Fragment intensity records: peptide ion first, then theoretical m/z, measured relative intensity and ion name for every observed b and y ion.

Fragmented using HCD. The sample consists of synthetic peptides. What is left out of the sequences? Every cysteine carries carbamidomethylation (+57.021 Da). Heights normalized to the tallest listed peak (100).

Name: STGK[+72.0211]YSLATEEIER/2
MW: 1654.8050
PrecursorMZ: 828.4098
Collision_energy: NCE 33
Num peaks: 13
175.119 57 y1
189.087 10 b2
304.162 13 y2
417.246 11 y3
446.225 11 b4
546.288 7 y4
675.331 9 y5
776.378 36 y6
847.416 57 y7
960.500 35 y8
1047.532 92 y9
1210.595 100 y10
1467.733 8 y12

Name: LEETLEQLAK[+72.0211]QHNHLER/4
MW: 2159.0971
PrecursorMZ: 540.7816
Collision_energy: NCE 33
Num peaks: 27
175.119 37 y1
243.134 43 b2
304.162 9 y2
372.177 9 b3
378.532 2 y8(3+)
402.211 6 y9(3+)
403.207 13 y6(2+)
417.246 12 y3
439.906 1 y10(3+)
467.236 4 y7(2+)
473.224 15 b4
554.305 14 y4
567.294 41 y8(2+)
586.308 12 b5
602.813 100 y9(2+)
659.355 54 y10(2+)
668.347 27 y5
723.384 14 y11(2+)
787.905 22 y12(2+)
805.406 36 y6
843.409 6 b7
844.447 8 y13(2+)
894.971 3 y14(2+)
933.465 25 y7
1133.581 8 y8
1204.618 7 y9
1317.702 2 y10

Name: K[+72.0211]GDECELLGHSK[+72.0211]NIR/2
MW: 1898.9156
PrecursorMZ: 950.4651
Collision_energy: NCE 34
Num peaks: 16
175.119 28 y1
258.145 7 b2
288.203 6 y2
373.172 24 b3
402.246 8 y3
502.214 12 b4
555.325 4 y9(2+)
602.362 8 y4
689.394 27 y5
826.453 25 y6
850.407 3 y14(2+)
883.474 100 y7
996.559 51 y8
1109.643 33 y9
1238.685 16 y10
1699.807 4 y14

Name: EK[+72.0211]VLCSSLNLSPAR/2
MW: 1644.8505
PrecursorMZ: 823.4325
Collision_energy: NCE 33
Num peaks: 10
175.119 100 y1
246.156 3 y2
330.166 13 b2
343.209 6 y3
429.234 8 b3
430.241 10 y4
438.710 10 b7(2+)
657.368 5 y6
857.484 36 y8
944.516 10 y9

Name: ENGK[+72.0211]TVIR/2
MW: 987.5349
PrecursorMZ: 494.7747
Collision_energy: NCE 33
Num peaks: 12
175.119 31 y1
244.093 3 b2
288.203 29 y2
301.114 1 b3
344.721 3 y5(2+)
373.232 1 y6(2+)
387.271 31 y3
430.253 1 y7(2+)
488.319 100 y4
688.435 11 y5
745.457 46 y6
859.500 6 y7

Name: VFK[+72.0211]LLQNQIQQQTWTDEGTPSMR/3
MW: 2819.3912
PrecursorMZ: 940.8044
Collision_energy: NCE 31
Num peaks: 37
175.119 20 y1
197.099 1 y3(2+)
247.144 8 b2
306.159 8 y2
389.182 1 y7(2+)
393.191 6 y3
401.247 6 b6(2+)
447.260 91 b3
458.269 3 b7(2+)
490.244 100 y4
522.298 5 b8(2+)
560.344 28 b4
578.840 2 b9(2+)
591.292 14 y5
648.313 44 y6
673.428 26 b5
706.898 2 b11(2+)
777.356 32 y7
801.487 13 b6
821.452 3 b13(2+)
832.870 1 y14(2+)
892.383 35 y8
915.530 7 b7
993.431 67 y9
1043.588 14 b8
1074.492 1 y18(2+)
1115.561 1 b18(2+)
1156.672 5 b9
1179.510 35 y10
1280.558 38 y11
1284.731 3 b10
1323.647 1 b22(2+)
1408.616 8 y12
1412.790 1 b11
1536.675 1 y13
1664.733 2 y14
1777.817 2 y15

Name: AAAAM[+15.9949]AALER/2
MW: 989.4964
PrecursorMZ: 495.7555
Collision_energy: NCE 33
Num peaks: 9
143.081 8 b2
175.119 30 y1
214.119 3 b3
285.156 100 b4
304.162 3 y2
417.246 9 y3
488.283 13 y4
559.320 5 y5
777.392 6 y7

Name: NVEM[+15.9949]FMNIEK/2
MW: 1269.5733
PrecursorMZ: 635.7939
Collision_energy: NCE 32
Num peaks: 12
147.113 100 y1
214.119 58 b2
276.155 41 y2
343.161 9 b3
389.239 24 y3
490.197 17 b4
503.282 59 y4
634.323 18 y5
637.265 6 b5
781.391 47 y6
928.427 24 y7
1057.469 53 y8

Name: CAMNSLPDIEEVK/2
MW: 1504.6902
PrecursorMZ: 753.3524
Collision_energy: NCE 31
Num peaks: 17
147.113 57 y1
232.075 69 b2
246.181 9 y2
363.116 50 b3
471.761 6 y8(2+)
477.158 22 b4
504.266 25 y4
564.190 8 b5
617.350 26 y5
677.275 24 b6
732.377 17 y6
774.327 9 b7
829.430 100 y7
942.514 27 y8
1029.546 41 y9
1143.589 17 y10
1274.630 34 y11

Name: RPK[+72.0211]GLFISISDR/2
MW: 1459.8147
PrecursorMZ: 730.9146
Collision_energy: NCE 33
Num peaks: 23
175.119 100 y1
254.161 4 b2
290.146 5 y2
377.178 6 y3
386.229 2 b6(2+)
454.277 2 b3
486.287 5 b8(2+)
490.262 2 y4
577.294 4 y5
624.383 8 b5
652.864 8 y11(2+)
690.378 2 y6
771.451 12 b6
837.446 4 y7
884.535 15 b7
950.531 4 y8
971.567 17 b8
1007.552 9 y9
1084.651 11 b9
1171.683 4 b10
1207.668 8 y10
1286.710 61 b11
1304.721 40 y11

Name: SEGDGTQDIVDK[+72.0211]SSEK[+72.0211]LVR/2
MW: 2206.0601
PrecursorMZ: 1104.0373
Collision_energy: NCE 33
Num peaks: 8
175.119 44 y1
803.462 23 y6
890.494 31 y7
1090.610 35 y8
1205.637 100 y9
1304.706 88 y10
1417.790 30 y11
1532.817 36 y12

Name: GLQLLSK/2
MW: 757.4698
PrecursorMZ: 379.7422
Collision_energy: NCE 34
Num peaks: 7
147.113 39 y1
171.113 30 b2
234.145 100 y2
299.171 8 b3
347.229 51 y3
460.313 28 y4
588.372 18 y5